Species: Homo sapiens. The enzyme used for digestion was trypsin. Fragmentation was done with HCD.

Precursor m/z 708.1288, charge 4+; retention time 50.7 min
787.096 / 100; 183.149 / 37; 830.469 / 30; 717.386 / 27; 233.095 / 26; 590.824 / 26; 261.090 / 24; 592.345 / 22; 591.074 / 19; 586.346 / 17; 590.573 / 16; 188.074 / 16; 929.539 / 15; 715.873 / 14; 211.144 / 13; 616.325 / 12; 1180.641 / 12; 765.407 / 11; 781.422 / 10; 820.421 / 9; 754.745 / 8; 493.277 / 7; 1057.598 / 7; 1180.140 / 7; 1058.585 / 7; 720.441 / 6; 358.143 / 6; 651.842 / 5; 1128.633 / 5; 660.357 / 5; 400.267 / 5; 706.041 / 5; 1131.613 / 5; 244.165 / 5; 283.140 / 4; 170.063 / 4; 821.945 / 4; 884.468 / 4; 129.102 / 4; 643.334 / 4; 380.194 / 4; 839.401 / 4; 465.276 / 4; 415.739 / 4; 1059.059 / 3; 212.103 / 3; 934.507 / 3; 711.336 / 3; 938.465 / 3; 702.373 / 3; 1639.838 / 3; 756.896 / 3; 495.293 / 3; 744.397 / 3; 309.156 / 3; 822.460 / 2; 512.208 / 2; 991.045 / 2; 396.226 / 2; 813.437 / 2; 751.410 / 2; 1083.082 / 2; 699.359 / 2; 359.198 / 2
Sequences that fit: {"MEPIPPNALVKPNANDAQVLMWRPK": "99%"}
Modifications: none; Formula: C127H205N35O34S2; Theoretical neutral mass: 2828.4830 Da; Share of listed intensity explained: 68%; Organism: Homo sapiens
Peak labels: y1-H2O 129.10, PI-CO internal 183.15, PI internal 211.14, PN internal 212.10, a2 233.10, y2 244.17, b2 261.09, PNA internal 283.14, PPN internal 309.16, b3 358.14, y5 2+ 359.20, PPNA internal 380.19, PNAL internal 396.23, y3 400.27, y6 2+ 415.74, y7 2+ 465.28, PPNAL internal 493.28, PNALV internal 495.29, PNAND internal 512.21, y4 586.35, PPNALV internal 592.35, y5 717.39, y20 3+ 754.75, y21 3+ 787.10, y6-NH3 813.44, y14 2+ 820.42, y6 830.47, y15 2+ 884.47, y7 929.54, y8 1057.60, y19 2+ 1083.08, y9 1128.63, y20 2+ 1131.61, y21 2+ 1180.14, y21 2+ 13C 1180.64, y14 1639.84